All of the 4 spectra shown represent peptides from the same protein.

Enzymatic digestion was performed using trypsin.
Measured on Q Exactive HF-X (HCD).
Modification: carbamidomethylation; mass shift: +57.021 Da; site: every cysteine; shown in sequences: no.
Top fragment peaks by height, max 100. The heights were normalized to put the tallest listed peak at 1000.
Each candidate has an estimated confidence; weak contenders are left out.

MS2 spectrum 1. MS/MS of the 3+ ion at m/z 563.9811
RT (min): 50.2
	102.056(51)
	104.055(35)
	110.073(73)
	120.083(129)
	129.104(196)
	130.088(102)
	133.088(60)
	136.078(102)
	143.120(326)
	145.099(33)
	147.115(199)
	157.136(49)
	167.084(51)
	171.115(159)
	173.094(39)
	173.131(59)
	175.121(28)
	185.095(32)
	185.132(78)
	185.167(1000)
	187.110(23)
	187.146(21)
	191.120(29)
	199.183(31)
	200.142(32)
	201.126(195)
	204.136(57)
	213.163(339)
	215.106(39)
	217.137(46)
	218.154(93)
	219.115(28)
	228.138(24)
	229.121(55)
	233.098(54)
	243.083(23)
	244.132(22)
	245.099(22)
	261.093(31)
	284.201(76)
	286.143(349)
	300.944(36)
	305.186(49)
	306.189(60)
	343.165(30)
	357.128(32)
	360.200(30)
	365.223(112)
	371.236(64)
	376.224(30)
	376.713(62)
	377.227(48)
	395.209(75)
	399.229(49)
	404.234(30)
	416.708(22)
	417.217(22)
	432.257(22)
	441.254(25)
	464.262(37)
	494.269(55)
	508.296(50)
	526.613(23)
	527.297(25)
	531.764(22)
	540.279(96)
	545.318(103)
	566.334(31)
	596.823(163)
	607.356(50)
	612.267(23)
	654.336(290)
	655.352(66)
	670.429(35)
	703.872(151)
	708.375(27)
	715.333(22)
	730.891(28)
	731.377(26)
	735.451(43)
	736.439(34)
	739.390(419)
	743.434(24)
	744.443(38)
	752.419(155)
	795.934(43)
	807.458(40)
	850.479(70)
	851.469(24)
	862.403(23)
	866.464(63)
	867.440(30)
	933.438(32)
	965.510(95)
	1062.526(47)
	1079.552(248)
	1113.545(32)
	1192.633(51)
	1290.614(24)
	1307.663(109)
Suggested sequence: VIAVDINDDKLEFAK
ID confidence: 99%
Alternative assignments: none
Peak labels: {"E immonium": 102.056, "F immonium": 120.083, "y1-H2O": 129.104, "y1-NH3": 130.088, "internal AV-CO": 143.120, "y1": 147.115, "internal IA-CO": 157.136, "internal AV": 171.115, "internal IA": 185.132, "a2": 185.167, "internal VD-CO": 187.110, "internal FA-CO": 191.120, "y2-H2O": 200.142, "y2-NH3": 201.126, "b2": 213.163, "internal VD": 215.106, "y2": 218.154, "internal FA": 219.115, "internal IN": 228.138, "internal DI": 229.121, "internal DK": 244.132, "b3": 284.201, "internal AVD": 286.143, "internal DIN": 343.165, "y3": 365.223, "internal KLE": 371.236, "internal IAVD": 399.229, "y4": 494.269, "y9-NH3++": 531.764, "y9++": 540.279, "y10++": 596.823, "y5": 607.356, "y11++": 654.336, "y12++": 703.872, "y6": 735.451, "y13++": 739.390, "y14++": 795.934, "y7": 850.479, "y8": 965.510, "y9-NH3": 1062.526, "y9": 1079.552, "y10": 1192.633, "y11": 1307.663}

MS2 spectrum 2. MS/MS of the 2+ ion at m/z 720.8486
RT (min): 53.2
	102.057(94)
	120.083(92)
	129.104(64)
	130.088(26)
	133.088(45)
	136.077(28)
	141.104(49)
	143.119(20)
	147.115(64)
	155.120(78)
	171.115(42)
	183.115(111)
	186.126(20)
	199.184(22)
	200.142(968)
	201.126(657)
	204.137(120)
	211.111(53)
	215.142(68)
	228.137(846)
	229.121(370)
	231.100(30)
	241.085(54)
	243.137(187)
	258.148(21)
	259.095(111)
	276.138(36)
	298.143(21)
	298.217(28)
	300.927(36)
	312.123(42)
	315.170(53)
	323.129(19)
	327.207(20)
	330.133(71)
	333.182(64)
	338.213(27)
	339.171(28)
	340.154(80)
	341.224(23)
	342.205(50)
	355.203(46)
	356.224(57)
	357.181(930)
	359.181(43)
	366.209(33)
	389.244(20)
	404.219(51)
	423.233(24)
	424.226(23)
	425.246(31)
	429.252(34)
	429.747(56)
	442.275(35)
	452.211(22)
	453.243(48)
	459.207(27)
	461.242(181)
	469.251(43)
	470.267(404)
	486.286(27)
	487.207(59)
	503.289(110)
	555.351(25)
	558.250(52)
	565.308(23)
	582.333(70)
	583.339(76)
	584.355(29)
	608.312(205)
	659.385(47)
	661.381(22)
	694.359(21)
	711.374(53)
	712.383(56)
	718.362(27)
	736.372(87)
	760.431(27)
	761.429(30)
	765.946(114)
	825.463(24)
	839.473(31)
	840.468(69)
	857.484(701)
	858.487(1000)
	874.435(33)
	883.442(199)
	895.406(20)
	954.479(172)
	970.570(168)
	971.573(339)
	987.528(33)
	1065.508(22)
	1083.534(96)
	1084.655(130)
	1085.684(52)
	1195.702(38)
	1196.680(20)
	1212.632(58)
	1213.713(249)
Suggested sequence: DLEEAFQFGAEGK
ID confidence: 99%
Alternative assignments: none
Peak labels: {"E immonium": 102.057, "F immonium": 120.083, "y1-H2O": 129.104, "y1-NH3": 130.088, "y1": 147.115, "y2-H2O": 186.126, "a2": 201.126, "y2": 204.137, "b2-H2O": 211.111, "b2": 229.121, "internal FGA": 276.138, "internal EEA-H2O": 312.123, "y3-H2O": 315.170, "internal EEA": 330.133, "y3": 333.182, "b3-H2O": 340.154, "y4": 404.219, "y5": 461.242, "b4": 487.207, "b5": 558.250, "y6": 608.312, "y7-H2O": 718.362, "y7": 736.372, "y8": 883.442, "y9": 954.479, "y10-H2O": 1065.508, "y10": 1083.534}
Likely interfering peptide: NIEIIPTGVNLEK [z=2] - b2 228.137, b3 357.181, y3 389.244, b4 470.267, y4 503.289, y6 659.385, y7 760.431, y8 857.484, y9 970.570

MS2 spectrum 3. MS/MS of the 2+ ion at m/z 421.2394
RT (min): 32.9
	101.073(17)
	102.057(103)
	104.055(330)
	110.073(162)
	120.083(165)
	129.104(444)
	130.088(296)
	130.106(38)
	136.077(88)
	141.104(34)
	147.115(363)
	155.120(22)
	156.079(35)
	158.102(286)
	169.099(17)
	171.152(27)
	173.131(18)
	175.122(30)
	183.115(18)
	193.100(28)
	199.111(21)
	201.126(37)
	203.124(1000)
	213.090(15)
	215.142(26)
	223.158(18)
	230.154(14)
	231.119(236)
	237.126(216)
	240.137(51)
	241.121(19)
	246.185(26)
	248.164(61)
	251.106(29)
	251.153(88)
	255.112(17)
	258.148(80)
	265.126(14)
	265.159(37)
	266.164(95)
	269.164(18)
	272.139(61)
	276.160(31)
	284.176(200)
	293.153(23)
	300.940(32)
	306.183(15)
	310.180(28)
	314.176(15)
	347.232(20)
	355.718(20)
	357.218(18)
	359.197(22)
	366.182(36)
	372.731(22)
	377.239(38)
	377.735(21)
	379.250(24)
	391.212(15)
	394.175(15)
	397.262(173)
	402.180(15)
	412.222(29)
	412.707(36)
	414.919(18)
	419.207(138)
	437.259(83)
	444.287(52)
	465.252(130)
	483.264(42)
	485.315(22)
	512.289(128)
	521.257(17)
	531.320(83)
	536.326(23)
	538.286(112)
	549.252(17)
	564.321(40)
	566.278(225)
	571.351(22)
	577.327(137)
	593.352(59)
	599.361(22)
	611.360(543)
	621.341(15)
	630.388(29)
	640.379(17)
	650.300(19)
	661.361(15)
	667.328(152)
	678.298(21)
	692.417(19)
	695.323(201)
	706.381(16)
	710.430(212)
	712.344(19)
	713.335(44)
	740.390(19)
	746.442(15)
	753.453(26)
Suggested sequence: MVVDLHK
ID confidence: 99%
Alternative assignments: none
Peak labels: {"M immonium": 104.055, "H immonium": 110.073, "y1-H2O": 129.104, "y1-NH3": 130.088, "y1-H2O isotope": 130.106, "y1": 147.115, "a2": 203.124, "internal LH-CO": 223.158, "b2": 231.119, "internal LH": 251.153, "y2-H2O": 266.164, "y2": 284.176, "y5++": 306.183, "internal VVD": 314.176, "y6++": 355.718, "internal DLH": 366.182, "y3-H2O": 379.250, "y3": 397.262, "internal VDLH": 465.252, "y4": 512.289, "y5-H2O": 593.352, "y5": 611.360, "y6-H2O": 692.417, "y6": 710.430}

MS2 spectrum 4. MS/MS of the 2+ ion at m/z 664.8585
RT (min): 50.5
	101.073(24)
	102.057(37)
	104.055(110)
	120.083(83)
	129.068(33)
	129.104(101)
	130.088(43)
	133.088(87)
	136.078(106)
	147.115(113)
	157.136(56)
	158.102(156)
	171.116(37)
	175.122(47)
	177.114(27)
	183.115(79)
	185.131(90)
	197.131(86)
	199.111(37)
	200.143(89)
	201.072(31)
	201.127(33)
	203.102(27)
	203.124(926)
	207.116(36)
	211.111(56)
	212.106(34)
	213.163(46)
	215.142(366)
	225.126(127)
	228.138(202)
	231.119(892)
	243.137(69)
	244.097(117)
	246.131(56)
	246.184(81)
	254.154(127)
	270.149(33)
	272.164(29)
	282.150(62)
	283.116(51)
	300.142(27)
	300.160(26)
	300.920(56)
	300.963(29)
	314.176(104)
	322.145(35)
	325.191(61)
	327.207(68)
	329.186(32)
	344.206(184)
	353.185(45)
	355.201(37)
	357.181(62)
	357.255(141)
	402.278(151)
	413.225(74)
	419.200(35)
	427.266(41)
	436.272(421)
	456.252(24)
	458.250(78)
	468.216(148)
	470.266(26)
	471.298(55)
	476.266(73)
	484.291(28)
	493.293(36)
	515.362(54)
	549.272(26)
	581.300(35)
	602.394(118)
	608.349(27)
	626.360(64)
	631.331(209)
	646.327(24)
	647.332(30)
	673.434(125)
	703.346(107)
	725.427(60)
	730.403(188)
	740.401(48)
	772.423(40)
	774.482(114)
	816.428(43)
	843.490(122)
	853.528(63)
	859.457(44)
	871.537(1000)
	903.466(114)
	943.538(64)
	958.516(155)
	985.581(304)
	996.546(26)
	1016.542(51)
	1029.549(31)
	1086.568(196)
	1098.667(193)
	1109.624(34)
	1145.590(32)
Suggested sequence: ELGADLVCNPLK
ID confidence: 99%
Alternative assignments: none
Peak labels: {"a1": 102.057, "y1-H2O": 129.104, "y1-NH3": 130.088, "y1": 147.115, "a2": 215.142, "b2-H2O": 225.126, "b2": 243.137, "internal GAD": 244.097, "a3": 272.164, "b3-H2O": 282.150, "b3": 300.160, "internal NPL": 325.191, "b4-H2O": 353.185, "internal LGAD": 357.181, "y3": 357.255, "b5-H2O": 468.216, "y4": 471.298, "b6-H2O": 581.300, "y5": 631.331, "y6": 730.403, "y7": 843.490, "y8": 958.516, "y9": 1029.549, "y10": 1086.568}
Likely interfering peptide: MVLNPTASIGVVK [z=2] - b2 231.119, y2 246.184, b3 344.206, y4 402.278, b4 458.250, y5 515.362, y6 602.394, y7 673.434, y8 774.482, y9 871.537, y10 985.581, y11 1098.667

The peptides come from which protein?
Alcohol dehydrogenase (adhP, A0A2R7ZZ46, Carnobacterium divergens).

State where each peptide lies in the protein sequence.
VIAVDINDDKLEFAK (191-205), ELGADLVCNPLK (206-217), DLEEAFQFGAEGK (292-304), MVVDLHK (333-339).

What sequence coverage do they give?
14% coverage, from 47 of 343 residues.